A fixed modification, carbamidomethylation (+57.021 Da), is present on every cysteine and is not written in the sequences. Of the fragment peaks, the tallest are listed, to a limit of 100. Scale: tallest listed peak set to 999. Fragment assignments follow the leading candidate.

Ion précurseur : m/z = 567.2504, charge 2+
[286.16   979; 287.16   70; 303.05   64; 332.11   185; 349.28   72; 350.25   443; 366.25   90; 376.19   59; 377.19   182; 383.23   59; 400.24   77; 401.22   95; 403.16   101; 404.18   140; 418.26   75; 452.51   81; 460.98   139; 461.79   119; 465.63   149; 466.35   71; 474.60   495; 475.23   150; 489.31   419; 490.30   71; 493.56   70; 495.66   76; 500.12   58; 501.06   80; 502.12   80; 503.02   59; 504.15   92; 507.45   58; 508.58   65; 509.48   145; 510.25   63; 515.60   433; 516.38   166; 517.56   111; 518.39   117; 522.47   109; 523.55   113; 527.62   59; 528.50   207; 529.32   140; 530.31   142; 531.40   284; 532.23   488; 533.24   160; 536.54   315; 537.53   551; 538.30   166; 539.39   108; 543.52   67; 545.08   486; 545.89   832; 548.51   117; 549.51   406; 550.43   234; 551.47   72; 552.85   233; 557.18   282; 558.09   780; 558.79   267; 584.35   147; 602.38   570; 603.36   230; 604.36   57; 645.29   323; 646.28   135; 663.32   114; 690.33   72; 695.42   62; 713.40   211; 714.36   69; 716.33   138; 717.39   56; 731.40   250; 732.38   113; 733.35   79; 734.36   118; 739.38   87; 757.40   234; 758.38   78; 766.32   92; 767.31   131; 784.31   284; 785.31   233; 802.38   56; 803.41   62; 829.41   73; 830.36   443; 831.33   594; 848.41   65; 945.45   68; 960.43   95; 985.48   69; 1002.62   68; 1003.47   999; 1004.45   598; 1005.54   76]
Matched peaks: 418.26 y3 +NER, 489.31 y4 +A, 602.38 y5 +L, 784.31 y6 +E(fe), 350.25 b3 +VIH, 532.23 b4 +E(fe), 645.29 b5 +L, 716.33 b6 +A, 830.36 b7 +N, 400.24 y3-H2O, 401.22 y3-NH3, 584.35 y5-H2O, 766.32 y6-H2O, 767.31 y6-NH3, 802.38 a7, 558.09 parent-H2O²⁺, 490.30 y4 isotope, 533.24 b4 isotope, 603.36 y5 isotope, 646.28 b5 isotope, 717.39 b6 isotope
Match: VIHELANER, carrying an iron(III) ion in place of three protons (+52.911 Da) at an undetermined site
Estimated confidence: 90%
Other possibilities: -
Taxon: Homo sapiens

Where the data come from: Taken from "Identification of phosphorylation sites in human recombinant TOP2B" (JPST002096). The sample is from Homo sapiens. Proteins were cut into peptides with trypsin. Precursor fragmentation: CID. Fragments were measured at unit resolution, so match them within 0.5 m/z.